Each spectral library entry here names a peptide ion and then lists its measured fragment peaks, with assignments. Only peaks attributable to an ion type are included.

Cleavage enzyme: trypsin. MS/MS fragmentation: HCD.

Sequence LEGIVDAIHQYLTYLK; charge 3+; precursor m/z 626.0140
129.102 (48) <y1-H2O+>;
130.086 (28) <y1-NH3+>;
136.075 (92) <imm Y>;
147.112 (41) <y1+>;
215.138 (100) <a2+>;
242.185 (7) <y2-H2O+>;
243.133 (43) <b2+>;
254.149 (10) <y4-NH3++>;
260.195 (23) <y2+>;
272.161 (5) <a3+>;
282.144 (6) <b3-H2O+>;
286.139 (14) <int(VDA)>;
300.155 (30) <b3+>;
328.186 (6) <int(IVD)>;
379.208 (6) <int(IHQ)>;
423.258 (9) <y3+>;
429.188 (9) <int(HQY)>;
456.244 (7) <y7-NH3++>;
524.314 (6) <y4+>;
533.290 (10) <y8++>;
542.273 (9) <int(IHQY)>;
637.394 (8) <y5+>;
800.456 (9) <y6+>;
911.486 (5) <y7-NH3+>;
928.509 (7) <y7+>;
1065.560 (14) <y8+>;
1178.646 (5) <y9+>
How sure: almost certain, 99%

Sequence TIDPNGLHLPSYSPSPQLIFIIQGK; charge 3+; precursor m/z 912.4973
204.134 (67) <y2+>;
215.139 (52) <b2+>;
269.124 (17) <int(PNG)>;
272.124 (8) <int(SPS)>;
295.140 (8) <int(SPQ-H2O)>;
299.171 (13) <int(IQG)>;
308.171 (14) <int(GLH)>;
313.150 (9) <int(SPQ)>;
314.182 (48) <y3-H2O+>;
315.165 (65) <y3-NH3+>;
330.169 (24) <b3+>;
332.192 (67) <y3+>;
339.202 (100) <int(PQL)>;
355.235 (13) <int(QLI)>;
374.243 (56) <int(LIF)>;
382.208 (21) <int(PNGL)>;
384.151 (10) <int(DPNG)>;
421.255 (8) <int(GLHL)>;
426.236 (11) <int(SPQL)>;
435.188 (11) <int(PSYS)>;
445.276 (71) <y4+>;
452.286 (38) <int(PQLI)>;
487.329 (23) <int(LIFI)>;
519.267 (52) <int(PNGLH)>;
523.287 (20) <int(PSPQL)>;
558.361 (34) <y5+>;
578.857 (17) <y10++>;
599.357 (31) <int(PQLIF)>;
632.351 (77) <int(PNGLHL)>;
636.375 (13) <int(PSPQLI)>;
693.359 (7) <b7-H2O+>;
705.429 (67) <y6+>;
711.365 (11) <b7+>;
818.514 (40) <y7+>;
830.416 (11) <b8-H2O+>;
848.425 (46) <b8+>;
931.602 (33) <y8+>;
943.493 (8) <b9-H2O+>;
961.508 (46) <b9+>;
1042.636 (8) <y9-NH3+>;
1156.711 (25) <y10+>;
1340.794 (11) <y12+>;
1377.679 (10) <b13-H2O+>;
1395.691 (12) <b13+>;
1774.974 (9) <y16+>
How sure: almost certain, 99%